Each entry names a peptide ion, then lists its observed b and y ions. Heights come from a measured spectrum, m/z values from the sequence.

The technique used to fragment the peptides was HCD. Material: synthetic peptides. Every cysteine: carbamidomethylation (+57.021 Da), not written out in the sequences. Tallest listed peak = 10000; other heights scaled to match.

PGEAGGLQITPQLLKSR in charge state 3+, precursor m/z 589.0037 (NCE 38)
	155.08 | 1593 <b2>
	175.12 | 850 <y1>
	195.63 | 31 <y3(2+)>
	252.17 | 77 <y4(2+)>
	262.15 | 806 <y2>
	284.12 | 2355 <b3>
	308.71 | 46 <y5(2+)>
	355.16 | 1437 <b4>
	372.74 | 183 <y6(2+)>
	390.25 | 1224 <y3>
	412.18 | 354 <b5>
	421.27 | 2330 <y7(2+)>
	469.20 | 2401 <b6>
	471.79 | 475 <y8(2+)>
	503.33 | 1877 <y4>
	582.29 | 2065 <b7>
	592.36 | 65 <y10(2+)>
	616.41 | 2520 <y5>
	705.92 | 48 <y13(2+)>
	710.35 | 3225 <b8>
	741.44 | 44 <y14(2+)>
	744.47 | 1313 <y6>
	823.43 | 443 <b9>
	834.48 | 59 <y16(2+)>
	841.53 | 10000 <y7>
	942.57 | 2273 <y8>
	1055.66 | 1283 <y9>
	1149.59 | 60 <b12>
	1183.72 | 406 <y10>
	1296.80 | 26 <y11>
	1353.82 | 43 <y12>
	1410.84 | 42 <y13>

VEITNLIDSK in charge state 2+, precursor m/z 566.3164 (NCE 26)
	147.11 | 923 <y1>
	229.12 | 10000 <b2>
	234.14 | 1392 <y2>
	342.20 | 1085 <b3>
	349.17 | 1326 <y3>
	395.72 | 99 <y7(2+)>
	443.25 | 640 <b4>
	452.26 | 957 <y8(2+)>
	462.26 | 1256 <y4>
	516.78 | 197 <y9(2+)>
	575.34 | 631 <y5>
	670.38 | 643 <b6>
	689.38 | 1740 <y6>
	790.43 | 4463 <y7>
	903.51 | 6587 <y8>
	1032.56 | 1238 <y9>

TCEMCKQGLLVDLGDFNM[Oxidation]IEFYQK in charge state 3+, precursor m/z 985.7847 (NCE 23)
	262.09 | 3308 <b2>
	275.17 | 3945 <y2>
	391.13 | 3433 <b3>
	438.23 | 7549 <y3>
	522.17 | 2198 <b4>
	544.76 | 1605 <y8(2+)>
	585.30 | 7051 <y4>
	611.27 | 3862 <b10(2+)>
	704.32 | 1755 <y11(2+)>
	714.35 | 6309 <y5>
	718.32 | 10000 <b12(2+)>
	760.86 | 2396 <y12(2+)>
	827.43 | 3035 <y6>
	924.45 | 1841 <y15(2+)>
	938.35 | 1744 <b7>
	974.47 | 4172 <y7>
	991.44 | 2961 <b17(2+)>
	1088.51 | 1742 <y8>
	1108.46 | 3193 <b9>
	1221.54 | 3062 <b10>
	1235.58 | 2910 <y9>
	1350.60 | 2781 <y10>
	1407.62 | 8555 <y11>
	1435.64 | 1934 <b12>
	1520.71 | 2019 <y12>

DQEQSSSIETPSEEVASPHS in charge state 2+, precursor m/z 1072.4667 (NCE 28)
	243.11 | 1652 <y2>
	244.09 | 2798 <b2>
	340.16 | 3330 <y3>
	373.14 | 2081 <b3>
	427.19 | 1877 <y4>
	498.23 | 1727 <y5>
	501.19 | 2241 <b4>
	588.23 | 1815 <b5>
	1004.42 | 1342 <b9>
	1039.47 | 10000 <y10>
	1140.52 | 4341 <y11>
	1269.56 | 3438 <y12>

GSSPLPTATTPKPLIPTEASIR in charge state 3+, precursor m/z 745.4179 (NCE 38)
	145.06 | 259 <b2>
	175.12 | 2708 <y1>
	329.15 | 382 <b4>
	375.24 | 302 <y3>
	387.21 | 1088 <y7(2+)>
	442.23 | 403 <b5>
	446.27 | 1631 <y4>
	548.82 | 214 <y10(2+)>
	575.31 | 1003 <y5>
	612.87 | 341 <y11(2+)>
	661.40 | 573 <y12(2+)>
	676.36 | 1191 <y6>
	773.42 | 10000 <y7>
	797.96 | 317 <y15(2+)>
	848.49 | 287 <y16(2+)>
	886.50 | 1060 <y8>
	897.01 | 3669 <y17(2+)>
	953.55 | 411 <y18(2+)>
	1002.08 | 310 <y19(2+)>
	1096.64 | 6406 <y10>
	1224.73 | 579 <y11>
	1321.78 | 5117 <y12>
	1422.83 | 470 <y13>
	1523.88 | 448 <y14>

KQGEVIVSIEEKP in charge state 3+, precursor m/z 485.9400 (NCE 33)
	116.07 | 4263 <y1>
	187.11 | 738 <y3(2+)>
	244.17 | 2064 <y2>
	257.16 | 375 <b2>
	308.17 | 565 <y5(2+)>
	328.19 | 272 <b6(2+)>
	351.69 | 155 <y6(2+)>
	373.21 | 1297 <y3>
	401.22 | 250 <y7(2+)>
	421.24 | 218 <b8(2+)>
	443.22 | 1586 <b4>
	502.25 | 2639 <y4>
	542.29 | 10000 <b5>
	615.33 | 1421 <y5>
	655.38 | 9391 <b6>
	702.37 | 3712 <y6>
	754.45 | 1516 <b7>
	801.44 | 1659 <y7>
	841.48 | 802 <b8>

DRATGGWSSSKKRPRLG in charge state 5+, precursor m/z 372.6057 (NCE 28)
	222.61 | 258 <b4(2+)>
	251.12 | 63 <b5(2+)>
	272.14 | 1841 <b2>
	299.69 | 58 <y5(2+)>
	314.54 | 113 <y8(3+)>
	343.17 | 1868 <b3>
	343.55 | 247 <y9(3+)>
	363.74 | 226 <y6(2+)>
	372.56 | 3560 <y10(3+)>
	427.79 | 304 <y7(2+)>
	434.59 | 1851 <y11(3+)>
	442.28 | 171 <y4>
	444.22 | 614 <b4>
	453.59 | 2269 <y12(3+)>
	471.30 | 1459 <y8(2+)>
	472.60 | 4431 <y13(3+)>
	501.24 | 415 <b5>
	514.82 | 2803 <y9(2+)>
	558.34 | 10000 <y10(2+)>
	651.38 | 1146 <y11(2+)>
	679.89 | 254 <y12(2+)>
	708.40 | 214 <y13(2+)>

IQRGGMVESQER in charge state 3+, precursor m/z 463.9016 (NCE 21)
	175.12 | 569 <y1>
	216.61 | 75 <y3(2+)>
	242.15 | 360 <b2>
	260.13 | 938 <y4(2+)>
	304.16 | 798 <y2>
	322.17 | 1304 <b6(2+)>
	324.65 | 693 <y5(2+)>
	371.71 | 1661 <b7(2+)>
	374.19 | 1350 <y6(2+)>
	432.22 | 1214 <y3>
	436.23 | 1736 <b8(2+)>
	479.74 | 320 <b9(2+)>
	512.29 | 392 <b5>
	519.25 | 7642 <y4>
	543.77 | 107 <b10(2+)>
	574.78 | 1425 <y10(2+)>
	638.81 | 3564 <y11(2+)>
	643.33 | 6030 <b6>
	648.29 | 10000 <y5>
	742.40 | 2642 <b7>
	747.36 | 1798 <y6>
	871.45 | 726 <b8>